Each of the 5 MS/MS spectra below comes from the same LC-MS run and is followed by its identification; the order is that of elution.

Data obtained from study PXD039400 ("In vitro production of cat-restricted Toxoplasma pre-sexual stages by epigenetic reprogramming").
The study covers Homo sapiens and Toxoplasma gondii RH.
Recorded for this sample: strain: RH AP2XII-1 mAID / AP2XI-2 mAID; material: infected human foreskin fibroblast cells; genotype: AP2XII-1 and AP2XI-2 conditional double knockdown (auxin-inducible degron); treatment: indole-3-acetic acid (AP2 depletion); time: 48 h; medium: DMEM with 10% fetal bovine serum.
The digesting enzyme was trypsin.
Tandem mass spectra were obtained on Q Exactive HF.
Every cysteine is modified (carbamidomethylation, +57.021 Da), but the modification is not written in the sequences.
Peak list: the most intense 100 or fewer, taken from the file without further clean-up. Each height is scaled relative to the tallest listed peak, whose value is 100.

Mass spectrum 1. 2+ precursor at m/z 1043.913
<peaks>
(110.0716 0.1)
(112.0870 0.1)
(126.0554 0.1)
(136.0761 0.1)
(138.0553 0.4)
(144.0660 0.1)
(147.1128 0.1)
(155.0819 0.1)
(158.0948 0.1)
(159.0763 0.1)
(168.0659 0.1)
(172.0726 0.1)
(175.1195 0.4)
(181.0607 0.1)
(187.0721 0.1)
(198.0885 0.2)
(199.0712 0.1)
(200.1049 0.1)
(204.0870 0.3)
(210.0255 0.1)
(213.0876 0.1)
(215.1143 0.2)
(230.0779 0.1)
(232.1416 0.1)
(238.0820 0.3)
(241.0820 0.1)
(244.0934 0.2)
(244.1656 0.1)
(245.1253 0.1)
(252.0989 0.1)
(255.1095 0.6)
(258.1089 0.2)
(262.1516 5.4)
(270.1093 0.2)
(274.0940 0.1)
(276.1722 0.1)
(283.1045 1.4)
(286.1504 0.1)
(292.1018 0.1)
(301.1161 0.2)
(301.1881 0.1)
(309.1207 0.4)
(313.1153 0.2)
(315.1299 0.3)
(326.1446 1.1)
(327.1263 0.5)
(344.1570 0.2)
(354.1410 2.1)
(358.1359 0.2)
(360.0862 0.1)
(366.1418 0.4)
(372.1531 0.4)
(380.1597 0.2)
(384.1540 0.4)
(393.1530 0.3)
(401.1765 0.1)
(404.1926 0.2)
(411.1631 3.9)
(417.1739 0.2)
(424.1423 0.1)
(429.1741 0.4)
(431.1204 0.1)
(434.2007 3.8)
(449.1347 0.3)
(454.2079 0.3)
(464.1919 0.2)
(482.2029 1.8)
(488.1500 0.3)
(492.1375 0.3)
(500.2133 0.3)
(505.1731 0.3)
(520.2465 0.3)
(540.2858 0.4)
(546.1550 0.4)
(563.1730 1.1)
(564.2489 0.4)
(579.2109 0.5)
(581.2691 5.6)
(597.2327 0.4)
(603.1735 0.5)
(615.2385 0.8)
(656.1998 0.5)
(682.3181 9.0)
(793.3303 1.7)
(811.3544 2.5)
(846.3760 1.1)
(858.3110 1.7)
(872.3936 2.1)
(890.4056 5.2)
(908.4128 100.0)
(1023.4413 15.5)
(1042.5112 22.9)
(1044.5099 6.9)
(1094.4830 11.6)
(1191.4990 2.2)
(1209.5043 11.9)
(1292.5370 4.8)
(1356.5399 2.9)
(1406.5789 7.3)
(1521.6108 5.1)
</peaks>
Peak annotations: 908.4128 y(8), 1023.4413 y(9), 1209.5043 y(11), 1094.4830 y(10), 682.3181 y(6), 1406.5789 y(13)-CH4SO, 581.2691 y(5), 262.1516 y(2), 890.4056 y(8)-H2O, 1521.6108 y(14)-CH4SO, 1292.5370 y(12)-CH4SO, 411.1631 b(6)-H2O, 434.2007 y(4), 1356.5399 y(12), 811.3544 y(7), 1191.4990 y(11)-H2O, 354.1410 b(5)-H2O, 482.2029 b(7)-H2O, 858.3110 b(10)-H2O, 283.1045 b(4)-H2O, 615.2385 b(8), 175.1195 y(1), 597.2327 b(8)-H2O, 429.1741 b(6), 372.1531 b(5), 449.1347 int(M(ox)DAD), 500.2133 b(7), 315.1299 int(AGAD), 492.1375 int(DNM(ox)D), 244.0934 b(3), 301.1161 b(4), 417.1739 y(4)-NH3, 358.1359 int(GADN), 344.1570 a(5), 401.1765 a(6), 213.0876 int(DP), 245.1253 y(2)-NH3, 187.0721 b(2), 172.0726 int(GGG), 230.0779 int(DN), 158.0948 y(1)-NH3, 200.1049 int(AGA), 159.0763 a(2), 112.0870 immonium R-NH3
Peptide: EGGGAGADNM(ox)DADPETFGDSR via the M+2 peak, high

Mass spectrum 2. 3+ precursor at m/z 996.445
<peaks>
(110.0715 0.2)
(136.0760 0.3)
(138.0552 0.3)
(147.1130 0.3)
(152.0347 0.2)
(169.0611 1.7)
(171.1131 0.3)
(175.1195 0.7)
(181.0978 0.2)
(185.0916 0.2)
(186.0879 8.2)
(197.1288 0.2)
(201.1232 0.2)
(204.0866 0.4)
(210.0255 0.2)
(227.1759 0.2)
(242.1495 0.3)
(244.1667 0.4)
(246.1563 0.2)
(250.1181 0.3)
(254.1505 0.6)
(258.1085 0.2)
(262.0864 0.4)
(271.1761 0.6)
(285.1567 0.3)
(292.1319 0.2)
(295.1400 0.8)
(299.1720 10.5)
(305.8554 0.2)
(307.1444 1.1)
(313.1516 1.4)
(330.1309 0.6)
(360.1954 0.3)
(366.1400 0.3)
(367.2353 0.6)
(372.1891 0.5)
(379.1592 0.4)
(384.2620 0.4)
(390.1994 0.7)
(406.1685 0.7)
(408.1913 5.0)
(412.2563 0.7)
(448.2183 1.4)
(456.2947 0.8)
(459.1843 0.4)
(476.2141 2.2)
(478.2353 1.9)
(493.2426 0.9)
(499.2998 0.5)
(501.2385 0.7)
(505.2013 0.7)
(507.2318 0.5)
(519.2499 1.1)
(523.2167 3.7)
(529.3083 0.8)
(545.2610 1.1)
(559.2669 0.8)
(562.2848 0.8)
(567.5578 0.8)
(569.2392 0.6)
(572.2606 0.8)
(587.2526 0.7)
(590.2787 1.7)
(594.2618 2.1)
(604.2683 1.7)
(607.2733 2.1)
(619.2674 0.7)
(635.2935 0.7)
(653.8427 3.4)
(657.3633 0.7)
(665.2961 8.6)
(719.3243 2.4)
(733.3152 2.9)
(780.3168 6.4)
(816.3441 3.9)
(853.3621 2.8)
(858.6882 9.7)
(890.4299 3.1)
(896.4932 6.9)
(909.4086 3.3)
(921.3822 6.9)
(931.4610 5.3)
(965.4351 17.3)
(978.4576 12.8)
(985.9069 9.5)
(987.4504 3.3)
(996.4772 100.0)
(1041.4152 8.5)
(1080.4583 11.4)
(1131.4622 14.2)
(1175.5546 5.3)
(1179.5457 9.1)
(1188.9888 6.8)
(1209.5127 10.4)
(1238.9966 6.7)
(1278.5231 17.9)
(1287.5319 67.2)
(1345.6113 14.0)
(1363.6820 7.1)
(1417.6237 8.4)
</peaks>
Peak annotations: 1287.5319 y(22) 2+, 1278.5231 y(22)-H2O 2+, 965.4351 y(9), 1131.4622 y(19) 2+, 1080.4583 y(10), 299.1720 b(3), 1209.5127 y(11), 985.9069 y(17) 2+, 665.2961 y(6), 1041.4152 y(18)-NH3 2+, 1417.6237 y(13), 186.0879 b(2), 921.3822 y(16) 2+, 1238.9966 y(21) 2+, 780.3168 y(7), 408.1913 y(3), 523.2167 y(4), 733.3152 int(PTNYQE), 476.2141 int(PTNY), 594.2618 y(5), 169.0611 b(2)-NH3, 313.1516 int(PTN), 307.1444 y(2), 295.1400 int(PTN-H2O), 505.2013 y(4)-H2O, 412.2563 b(4), 271.1761 a(3), 372.1891 int(GKDA), 379.1592 int(TNY), 384.2620 a(4), 262.0864 int(TC), 242.1495 int(QI), 147.1130 y(1), 136.0760 immonium Y, 292.1319 int(YQ), 258.1085 int(QE), 227.1759 int(IL), 110.0715 immonium H
Peptide: GQILPTNYQETYCAHEDGKDAADTCK via the M+2 peak, high

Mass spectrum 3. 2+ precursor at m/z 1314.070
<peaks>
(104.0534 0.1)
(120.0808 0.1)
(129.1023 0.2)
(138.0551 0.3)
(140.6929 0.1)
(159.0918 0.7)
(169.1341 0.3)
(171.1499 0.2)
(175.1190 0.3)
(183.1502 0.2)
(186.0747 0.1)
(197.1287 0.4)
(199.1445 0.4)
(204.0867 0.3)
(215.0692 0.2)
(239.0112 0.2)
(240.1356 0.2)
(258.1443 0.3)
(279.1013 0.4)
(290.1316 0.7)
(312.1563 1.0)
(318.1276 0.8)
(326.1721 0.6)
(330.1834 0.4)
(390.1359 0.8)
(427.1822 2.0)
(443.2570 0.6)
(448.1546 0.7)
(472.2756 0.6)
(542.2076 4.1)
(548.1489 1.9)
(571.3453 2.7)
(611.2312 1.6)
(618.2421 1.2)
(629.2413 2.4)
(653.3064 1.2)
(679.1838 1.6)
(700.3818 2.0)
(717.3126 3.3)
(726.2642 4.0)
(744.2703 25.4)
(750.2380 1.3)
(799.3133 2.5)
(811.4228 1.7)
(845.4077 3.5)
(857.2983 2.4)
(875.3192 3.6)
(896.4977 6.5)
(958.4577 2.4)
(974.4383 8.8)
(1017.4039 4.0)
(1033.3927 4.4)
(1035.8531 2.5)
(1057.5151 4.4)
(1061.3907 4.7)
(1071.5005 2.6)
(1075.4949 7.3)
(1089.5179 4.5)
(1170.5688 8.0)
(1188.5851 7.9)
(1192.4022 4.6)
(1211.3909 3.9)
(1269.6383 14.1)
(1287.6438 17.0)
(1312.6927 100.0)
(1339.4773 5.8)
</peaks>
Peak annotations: 1287.6438 b(11), 1269.6383 b(11)-H2O, 974.4383 b(8), 1170.5688 b(10)-H2O, 1188.5851 b(10), 1075.4949 b(9), 1339.4773 y(11), 542.2076 int(PVDDD), 845.4077 b(7), 717.3126 b(6), 629.2413 int(PVDDDS), 958.4577 b(17) 2+, 427.1822 int(PVDD), 312.1563 int(PVD), 390.1359 int(MEE), 318.1276 int(MW), 159.0918 immonium W, 290.1316 int(MW-CO), 472.2756 int(KETL), 330.1834 b(3), 199.1445 b(2), 197.1287 int(VP), 279.1013 y(2), 169.1341 int(VP-CO), 258.1443 int(EK), 240.1356 int(EK-H2O), 171.1499 a(2), 104.0534 immonium M
Peptide: VVMEEEKETLVPVDDDSDMWME via the M+1 peak, fairly high

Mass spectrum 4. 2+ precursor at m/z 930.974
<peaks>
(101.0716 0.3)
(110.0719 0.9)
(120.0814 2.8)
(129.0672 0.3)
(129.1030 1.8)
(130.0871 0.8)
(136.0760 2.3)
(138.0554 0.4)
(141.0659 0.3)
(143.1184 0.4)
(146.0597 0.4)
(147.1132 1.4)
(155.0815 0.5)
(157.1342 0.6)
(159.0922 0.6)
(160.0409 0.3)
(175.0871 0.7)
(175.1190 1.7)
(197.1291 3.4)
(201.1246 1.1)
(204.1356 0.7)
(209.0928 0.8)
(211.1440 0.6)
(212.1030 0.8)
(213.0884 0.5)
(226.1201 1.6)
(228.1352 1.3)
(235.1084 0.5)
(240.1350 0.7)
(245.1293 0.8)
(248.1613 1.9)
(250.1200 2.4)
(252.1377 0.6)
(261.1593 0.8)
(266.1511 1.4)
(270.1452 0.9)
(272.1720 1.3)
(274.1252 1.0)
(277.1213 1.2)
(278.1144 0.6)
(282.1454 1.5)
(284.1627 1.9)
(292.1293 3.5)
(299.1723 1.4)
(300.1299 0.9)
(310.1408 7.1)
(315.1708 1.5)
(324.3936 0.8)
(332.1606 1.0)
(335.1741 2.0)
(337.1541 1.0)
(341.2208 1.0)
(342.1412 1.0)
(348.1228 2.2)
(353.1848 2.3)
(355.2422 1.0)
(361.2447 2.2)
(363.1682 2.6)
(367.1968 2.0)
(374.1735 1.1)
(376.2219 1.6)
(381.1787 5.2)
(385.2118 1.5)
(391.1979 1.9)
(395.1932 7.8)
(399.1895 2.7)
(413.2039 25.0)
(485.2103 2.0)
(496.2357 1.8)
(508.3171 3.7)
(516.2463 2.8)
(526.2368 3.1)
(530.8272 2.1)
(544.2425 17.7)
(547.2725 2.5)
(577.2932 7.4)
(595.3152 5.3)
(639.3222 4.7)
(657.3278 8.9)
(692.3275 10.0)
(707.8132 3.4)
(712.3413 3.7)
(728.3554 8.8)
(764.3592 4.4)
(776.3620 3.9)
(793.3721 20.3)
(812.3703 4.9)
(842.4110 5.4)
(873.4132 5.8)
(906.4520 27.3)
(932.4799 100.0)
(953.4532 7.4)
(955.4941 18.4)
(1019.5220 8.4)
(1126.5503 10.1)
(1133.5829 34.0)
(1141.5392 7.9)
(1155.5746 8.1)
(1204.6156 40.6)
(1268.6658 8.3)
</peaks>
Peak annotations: 1204.6156 y(12), 1133.5829 y(11), 906.4520 y(9), 413.2039 b(4), 793.3721 y(8), 955.4941 b(9), 544.2425 b(5), 692.3275 y(7), 657.3278 b(6), 728.3554 b(7), 1019.5220 y(10), 395.1932 b(4)-H2O, 577.2932 y(6), 842.4110 b(8), 639.3222 b(6)-H2O, 197.1291 b(2), 526.2368 b(5)-H2O, 516.2463 a(5), 348.1228 int(SEM), 284.1627 b(3), 129.1030 y(1)-H2O, 376.2219 y(4), 385.2118 a(4), 299.1723 int(IAN), 266.1511 b(3)-H2O, 147.1132 y(1), 228.1352 int(NL), 374.1735 int(EMI), 201.1246 y(2)-NH3, 341.2208 int(NLL), 130.0871 y(1)-NH3
Peptide: (+26)-VASEMIANLLTDSNSAAK, fairly high

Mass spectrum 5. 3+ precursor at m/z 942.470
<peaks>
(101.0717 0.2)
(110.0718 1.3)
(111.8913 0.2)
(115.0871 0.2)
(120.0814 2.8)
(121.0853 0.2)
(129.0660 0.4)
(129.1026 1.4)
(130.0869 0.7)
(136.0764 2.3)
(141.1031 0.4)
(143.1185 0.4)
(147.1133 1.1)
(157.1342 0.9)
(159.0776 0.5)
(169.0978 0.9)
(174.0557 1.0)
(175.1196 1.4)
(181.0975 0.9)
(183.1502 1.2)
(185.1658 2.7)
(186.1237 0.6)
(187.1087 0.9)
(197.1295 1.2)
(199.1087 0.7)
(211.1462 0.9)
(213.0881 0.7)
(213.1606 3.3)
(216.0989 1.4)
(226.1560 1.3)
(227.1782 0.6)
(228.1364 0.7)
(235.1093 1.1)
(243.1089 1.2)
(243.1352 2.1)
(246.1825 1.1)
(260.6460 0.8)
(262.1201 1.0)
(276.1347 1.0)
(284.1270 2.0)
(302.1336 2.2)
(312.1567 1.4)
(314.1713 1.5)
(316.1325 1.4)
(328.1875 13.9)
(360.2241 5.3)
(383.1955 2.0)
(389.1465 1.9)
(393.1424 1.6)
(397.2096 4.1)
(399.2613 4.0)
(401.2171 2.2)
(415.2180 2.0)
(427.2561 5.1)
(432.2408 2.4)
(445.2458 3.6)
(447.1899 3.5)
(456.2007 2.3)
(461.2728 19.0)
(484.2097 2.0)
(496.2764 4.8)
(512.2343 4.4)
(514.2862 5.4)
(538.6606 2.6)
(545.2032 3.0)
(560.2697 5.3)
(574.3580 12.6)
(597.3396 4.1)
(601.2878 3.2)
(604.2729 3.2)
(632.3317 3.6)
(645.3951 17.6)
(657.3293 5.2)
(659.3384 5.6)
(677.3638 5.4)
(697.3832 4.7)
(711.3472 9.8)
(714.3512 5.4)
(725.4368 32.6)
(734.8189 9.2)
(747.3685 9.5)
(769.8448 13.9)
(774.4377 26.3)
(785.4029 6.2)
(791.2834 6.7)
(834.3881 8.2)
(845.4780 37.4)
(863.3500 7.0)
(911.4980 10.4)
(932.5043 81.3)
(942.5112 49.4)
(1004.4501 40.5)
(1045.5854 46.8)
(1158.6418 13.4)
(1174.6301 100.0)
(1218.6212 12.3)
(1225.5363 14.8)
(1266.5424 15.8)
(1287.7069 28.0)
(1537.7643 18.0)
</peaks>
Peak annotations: 1174.6301 y(11), 932.5043 y(9), 1045.5854 y(10), 845.4780 y(8), 1287.7069 y(12), 774.4377 y(7), 461.2728 y(4), 645.3951 y(6), 1225.5363 b(12), 328.1875 b(3), 574.3580 y(5), 659.3384 b(6)-H2O, 514.2862 b(5), 677.3638 b(6), 360.2241 y(3), 427.2561 b(4), 496.2764 b(5)-H2O, 399.2613 a(4), 213.1606 b(2), 120.0814 immonium F, 185.1658 a(2), 136.0764 immonium Y, 302.1336 int(DVS), 243.1352 int(IE), 284.1270 int(DVS-H2O), 415.2180 int(EALT), 393.1424 int(YGGD), 314.1713 int(VDV), 129.1026 y(1)-H2O, 216.0989 int(TN), 243.1089 int(NQ), 147.1133 y(1), 246.1825 y(2), 262.1201 int(FN), 187.1087 int(VS), 169.0978 int(VS-H2O), 130.0869 y(1)-NH3, 159.0776 int(SA), 121.0853 immonium F iso1, 101.0717 immonium Q
Peptide: IVDVSYGGDN(deam)GFNQAIELSAEALTNVK, fairly high